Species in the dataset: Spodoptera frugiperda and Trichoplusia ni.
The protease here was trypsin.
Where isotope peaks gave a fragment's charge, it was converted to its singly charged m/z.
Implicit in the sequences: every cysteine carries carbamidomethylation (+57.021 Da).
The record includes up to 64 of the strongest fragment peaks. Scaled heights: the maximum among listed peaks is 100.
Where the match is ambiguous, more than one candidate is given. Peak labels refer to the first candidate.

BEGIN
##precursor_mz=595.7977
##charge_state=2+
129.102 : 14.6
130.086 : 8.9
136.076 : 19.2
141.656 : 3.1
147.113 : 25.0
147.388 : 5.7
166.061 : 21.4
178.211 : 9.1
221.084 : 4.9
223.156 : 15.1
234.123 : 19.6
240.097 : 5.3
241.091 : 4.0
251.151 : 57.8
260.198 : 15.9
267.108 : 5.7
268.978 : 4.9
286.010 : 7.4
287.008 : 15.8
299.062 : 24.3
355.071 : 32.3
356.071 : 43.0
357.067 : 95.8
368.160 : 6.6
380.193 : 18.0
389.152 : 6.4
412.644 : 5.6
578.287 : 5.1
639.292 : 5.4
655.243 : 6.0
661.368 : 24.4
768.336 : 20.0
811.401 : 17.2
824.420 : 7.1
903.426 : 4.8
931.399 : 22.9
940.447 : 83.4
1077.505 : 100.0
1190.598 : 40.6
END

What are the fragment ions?
147.113 (y1+), 260.198 (y2+), 811.401 (y6+), 940.447 (y7+), 1077.505 (y8+), 251.151 (b2+), 380.193 (b3+), 639.292 (b5+), 768.336 (b6+), 931.399 (b7+), 129.102 (y1-H2O+), 130.086 (y1-NH3+), 223.156 (a2+), 267.108 (int HE), 389.152 (int ECV), 136.076 (imm(Y))

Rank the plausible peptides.
#1 LHECVEYLK (99%)

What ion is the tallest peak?
m/z 1077.505 represents y8+, namely the last 8 residues (HECVEYLK), charge 1+.

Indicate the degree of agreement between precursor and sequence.
Calculated m/z 595.7973 implies an error of +0.6 ppm.

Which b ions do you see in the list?
b2, b3, b5, b6 and b7.

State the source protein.
Ubiquitin carboxyl-terminal hydrolase (LOC118271677, A0A9R0DNA6, Spodoptera frugiperda), residues 135 to 143; the same sequence is also encoded elsewhere (other genes: 2).